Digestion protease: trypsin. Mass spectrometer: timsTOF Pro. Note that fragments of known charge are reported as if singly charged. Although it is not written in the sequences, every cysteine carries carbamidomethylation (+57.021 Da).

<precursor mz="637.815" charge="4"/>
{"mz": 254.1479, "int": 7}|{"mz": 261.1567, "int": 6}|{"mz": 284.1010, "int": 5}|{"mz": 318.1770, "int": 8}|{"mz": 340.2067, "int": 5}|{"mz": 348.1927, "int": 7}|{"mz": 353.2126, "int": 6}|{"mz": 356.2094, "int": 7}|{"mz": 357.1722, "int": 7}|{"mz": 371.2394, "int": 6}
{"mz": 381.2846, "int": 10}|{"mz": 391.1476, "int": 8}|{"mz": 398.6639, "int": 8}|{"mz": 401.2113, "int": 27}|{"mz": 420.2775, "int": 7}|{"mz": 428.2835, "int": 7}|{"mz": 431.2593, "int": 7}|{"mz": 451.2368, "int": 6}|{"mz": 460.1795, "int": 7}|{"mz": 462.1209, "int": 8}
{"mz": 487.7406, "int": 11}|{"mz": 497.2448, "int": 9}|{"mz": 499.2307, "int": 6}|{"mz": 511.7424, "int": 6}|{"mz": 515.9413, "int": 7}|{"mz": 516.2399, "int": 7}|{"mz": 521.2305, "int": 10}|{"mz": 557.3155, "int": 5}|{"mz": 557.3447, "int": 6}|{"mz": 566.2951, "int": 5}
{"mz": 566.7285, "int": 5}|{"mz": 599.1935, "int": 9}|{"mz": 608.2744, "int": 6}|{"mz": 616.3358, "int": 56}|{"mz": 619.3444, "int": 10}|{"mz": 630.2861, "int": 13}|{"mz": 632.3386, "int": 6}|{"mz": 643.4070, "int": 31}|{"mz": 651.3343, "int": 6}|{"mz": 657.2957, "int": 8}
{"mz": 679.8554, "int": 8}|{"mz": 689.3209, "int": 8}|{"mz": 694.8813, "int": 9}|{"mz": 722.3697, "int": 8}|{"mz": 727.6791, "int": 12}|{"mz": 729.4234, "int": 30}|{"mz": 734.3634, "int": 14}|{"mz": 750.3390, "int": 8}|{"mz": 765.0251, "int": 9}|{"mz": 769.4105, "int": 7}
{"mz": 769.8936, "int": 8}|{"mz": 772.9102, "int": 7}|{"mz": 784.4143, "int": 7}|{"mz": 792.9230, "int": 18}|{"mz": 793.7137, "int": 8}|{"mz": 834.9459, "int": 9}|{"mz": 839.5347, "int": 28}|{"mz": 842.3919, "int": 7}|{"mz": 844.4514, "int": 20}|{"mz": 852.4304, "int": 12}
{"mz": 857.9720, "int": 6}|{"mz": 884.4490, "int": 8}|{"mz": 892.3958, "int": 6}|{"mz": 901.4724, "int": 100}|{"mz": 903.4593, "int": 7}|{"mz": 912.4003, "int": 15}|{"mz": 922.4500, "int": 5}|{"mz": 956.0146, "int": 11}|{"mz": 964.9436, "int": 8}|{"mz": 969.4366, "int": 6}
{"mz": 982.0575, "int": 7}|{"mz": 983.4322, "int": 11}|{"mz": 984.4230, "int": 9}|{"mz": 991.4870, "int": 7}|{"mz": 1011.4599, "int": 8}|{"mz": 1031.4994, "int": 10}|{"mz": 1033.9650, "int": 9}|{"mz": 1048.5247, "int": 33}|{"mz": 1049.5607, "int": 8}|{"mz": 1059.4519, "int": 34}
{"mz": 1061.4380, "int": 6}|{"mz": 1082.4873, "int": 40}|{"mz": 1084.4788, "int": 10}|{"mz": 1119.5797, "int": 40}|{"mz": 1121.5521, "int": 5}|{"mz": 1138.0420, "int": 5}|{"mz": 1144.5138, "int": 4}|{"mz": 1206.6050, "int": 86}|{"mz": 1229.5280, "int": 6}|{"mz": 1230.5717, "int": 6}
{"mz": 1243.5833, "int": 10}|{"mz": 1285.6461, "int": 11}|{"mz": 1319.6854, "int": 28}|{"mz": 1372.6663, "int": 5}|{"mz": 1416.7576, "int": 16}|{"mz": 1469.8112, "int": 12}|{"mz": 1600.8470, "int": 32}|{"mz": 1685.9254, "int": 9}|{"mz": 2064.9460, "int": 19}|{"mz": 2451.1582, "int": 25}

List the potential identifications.
1. VASILHDDCAFLSAFGDLSKPER 99%

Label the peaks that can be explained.
261.1567 is int FL | 348.1927 is int FLS | 353.2126 is b4-H2O | 356.2094 is y6-H2O 2+ | 401.2113 is y3 | 451.2368 is y8 2+ | 616.3358 is y5 | 651.3343 is y12-H2O 2+ | 729.4234 is y6 | 769.4105 is y14 2+ | 844.4514 is y7 | 884.4490 is y8-NH3 | 901.4724 is y8 | 1011.4599 is b9 | 1031.4994 is y9-NH3 | 1048.5247 is y9 | 1082.4873 is b10 | 1119.5797 is y10 | 1206.6050 is y11 | 1319.6854 is y12 | 2064.9460 is y18

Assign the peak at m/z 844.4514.
The ion at m/z 844.4514 is y7, corresponding to the last 7 residues (DLSKPER), charge 1+.

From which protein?
Endoplasmic reticulum resident protein 44 (Erp44, Q9D1Q6), residues 181 to 203.